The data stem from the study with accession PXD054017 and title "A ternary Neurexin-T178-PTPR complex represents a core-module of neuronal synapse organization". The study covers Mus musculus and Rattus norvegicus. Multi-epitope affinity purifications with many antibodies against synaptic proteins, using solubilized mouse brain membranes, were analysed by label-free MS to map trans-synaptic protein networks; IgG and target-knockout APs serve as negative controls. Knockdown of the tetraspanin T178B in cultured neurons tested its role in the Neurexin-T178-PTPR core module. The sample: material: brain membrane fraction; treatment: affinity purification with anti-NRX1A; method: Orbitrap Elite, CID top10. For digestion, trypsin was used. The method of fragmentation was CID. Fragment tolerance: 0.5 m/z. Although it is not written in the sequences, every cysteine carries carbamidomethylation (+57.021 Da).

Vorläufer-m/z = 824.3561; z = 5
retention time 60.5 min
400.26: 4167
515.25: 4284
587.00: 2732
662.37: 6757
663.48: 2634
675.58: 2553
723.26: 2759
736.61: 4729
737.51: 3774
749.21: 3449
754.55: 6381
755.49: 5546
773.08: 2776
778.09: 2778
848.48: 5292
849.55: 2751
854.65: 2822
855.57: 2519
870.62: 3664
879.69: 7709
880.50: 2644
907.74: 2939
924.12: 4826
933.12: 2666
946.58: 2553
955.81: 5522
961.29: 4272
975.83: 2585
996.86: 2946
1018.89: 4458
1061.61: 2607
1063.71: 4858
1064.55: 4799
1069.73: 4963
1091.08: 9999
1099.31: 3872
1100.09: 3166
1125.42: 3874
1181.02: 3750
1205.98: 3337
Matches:
* REEGYM(ox)LDDSHCVVSDSEAYHLGQEETDWFDKPR isolated at M+1	tentative, 40%
* REEGYM(ox)LDDSHCVVSDSEAYHLGQ(deam)EETDWFDKPR	speculative, 30%
* something unlisted	speculative, 30%
Either deamidation, or the instrument picked a heavier isotope.
Identified fragments (first sequence):
400.26: y3
515.25: y4
662.37: y5
663.48: y5 13C
675.58: b11^2+
848.48: y6
849.55: y6 13C
854.65: b14^2+
946.58: b16-H2O^2+ or y7-NH3
1063.71: b18^2+
1064.55: y8
1099.31: b19^2+
1125.42: b9
1205.98: y20^2+